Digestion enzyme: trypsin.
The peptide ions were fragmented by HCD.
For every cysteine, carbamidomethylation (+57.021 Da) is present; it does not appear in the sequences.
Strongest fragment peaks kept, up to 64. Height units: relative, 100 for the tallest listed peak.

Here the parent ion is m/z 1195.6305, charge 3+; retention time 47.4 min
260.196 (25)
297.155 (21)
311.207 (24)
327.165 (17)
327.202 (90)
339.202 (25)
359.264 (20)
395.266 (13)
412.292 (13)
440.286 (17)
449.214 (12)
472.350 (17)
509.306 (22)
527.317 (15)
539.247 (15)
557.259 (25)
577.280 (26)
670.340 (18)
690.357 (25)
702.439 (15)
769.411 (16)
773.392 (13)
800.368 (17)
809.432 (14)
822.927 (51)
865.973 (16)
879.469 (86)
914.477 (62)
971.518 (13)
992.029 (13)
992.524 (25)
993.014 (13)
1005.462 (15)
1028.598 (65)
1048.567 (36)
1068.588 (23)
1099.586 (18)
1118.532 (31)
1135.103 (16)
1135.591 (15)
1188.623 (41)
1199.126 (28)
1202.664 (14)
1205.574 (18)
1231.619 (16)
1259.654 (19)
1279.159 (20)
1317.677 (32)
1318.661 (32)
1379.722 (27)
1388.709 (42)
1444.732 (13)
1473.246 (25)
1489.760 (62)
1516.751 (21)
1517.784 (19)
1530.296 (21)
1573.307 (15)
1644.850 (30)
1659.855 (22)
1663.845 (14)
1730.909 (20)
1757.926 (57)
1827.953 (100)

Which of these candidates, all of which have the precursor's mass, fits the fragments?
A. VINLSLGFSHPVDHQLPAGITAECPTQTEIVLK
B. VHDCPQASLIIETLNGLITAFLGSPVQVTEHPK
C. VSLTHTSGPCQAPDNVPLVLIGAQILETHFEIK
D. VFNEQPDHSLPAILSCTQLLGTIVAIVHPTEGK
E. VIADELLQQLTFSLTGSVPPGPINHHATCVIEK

Selected: A, VINLSLGFSHPVDHQLPAGITAECPTQTEIVLK.

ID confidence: 0.99
Labelled peaks:
260.196 → y2
327.165 → internal-PTQ
327.202 → b3
339.202 → internal-QLP
359.264 → y3
412.292 → a4
440.286 → b4
449.214 → internal-HPVD
472.350 → y4
509.306 → b5-H2O
527.317 → b5
557.259 → internal-PTQTE
670.340 → internal-PTQTEI
690.357 → b13^2
702.439 → y6
822.927 → b15^2
879.469 → b16^2
914.477 → y17^2
992.029 → b19^2
992.524 → b19^2+i
1028.598 → y9
1048.567 → b20^2
1068.588 → b10
1188.623 → y10
1199.126 → b23^2
1279.159 → b24^2
1317.677 → y11
1318.661 → b25-H2O^2
1379.722 → b13
1388.709 → y12
1444.732 → y26^2
1473.246 → y27^2
1489.760 → y13
1573.307 → y29^2
1644.850 → b15
1659.855 → y15
1730.909 → y16
1757.926 → b16
1827.953 → y17